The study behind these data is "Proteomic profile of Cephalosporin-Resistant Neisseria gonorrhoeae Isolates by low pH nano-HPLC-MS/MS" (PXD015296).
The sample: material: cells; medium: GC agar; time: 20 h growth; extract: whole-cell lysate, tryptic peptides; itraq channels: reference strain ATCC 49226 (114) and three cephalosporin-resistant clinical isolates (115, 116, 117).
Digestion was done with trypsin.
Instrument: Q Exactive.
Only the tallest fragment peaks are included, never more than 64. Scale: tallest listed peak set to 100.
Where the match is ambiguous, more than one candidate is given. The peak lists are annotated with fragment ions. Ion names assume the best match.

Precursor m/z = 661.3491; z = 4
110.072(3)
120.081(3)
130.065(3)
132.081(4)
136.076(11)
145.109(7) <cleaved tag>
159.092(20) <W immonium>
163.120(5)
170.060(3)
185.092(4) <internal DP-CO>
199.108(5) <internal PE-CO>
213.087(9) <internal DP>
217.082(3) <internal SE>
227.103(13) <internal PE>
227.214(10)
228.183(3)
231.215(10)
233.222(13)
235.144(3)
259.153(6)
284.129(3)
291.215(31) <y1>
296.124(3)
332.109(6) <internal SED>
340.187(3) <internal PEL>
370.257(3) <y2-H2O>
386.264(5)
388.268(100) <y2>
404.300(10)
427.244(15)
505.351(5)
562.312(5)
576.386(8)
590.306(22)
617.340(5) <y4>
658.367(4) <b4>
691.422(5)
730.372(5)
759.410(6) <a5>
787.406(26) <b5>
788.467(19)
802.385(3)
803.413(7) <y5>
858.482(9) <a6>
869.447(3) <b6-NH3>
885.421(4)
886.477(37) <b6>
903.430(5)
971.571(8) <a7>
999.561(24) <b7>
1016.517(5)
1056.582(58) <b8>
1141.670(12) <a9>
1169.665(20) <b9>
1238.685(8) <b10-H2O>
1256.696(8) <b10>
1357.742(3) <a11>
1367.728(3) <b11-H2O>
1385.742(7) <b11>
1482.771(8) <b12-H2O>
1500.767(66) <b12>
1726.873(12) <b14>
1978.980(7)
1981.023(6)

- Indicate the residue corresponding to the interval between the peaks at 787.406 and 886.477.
  The distance between the peaks is 99.071, which fits the residue mass of valine (V), 99.068.

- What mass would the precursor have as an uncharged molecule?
  Computed: 2641.367 Da. Method: (m/z − 1.00728) × 4.

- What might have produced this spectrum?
  1. [iTRAQ4plex]-DRLEEVIGLSEDPELWNDPK[iTRAQ4plex] - fairly confident, 90%

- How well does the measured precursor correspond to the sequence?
  Using the theoretical m/z of 661.3443, one obtains an error of +7.3 ppm.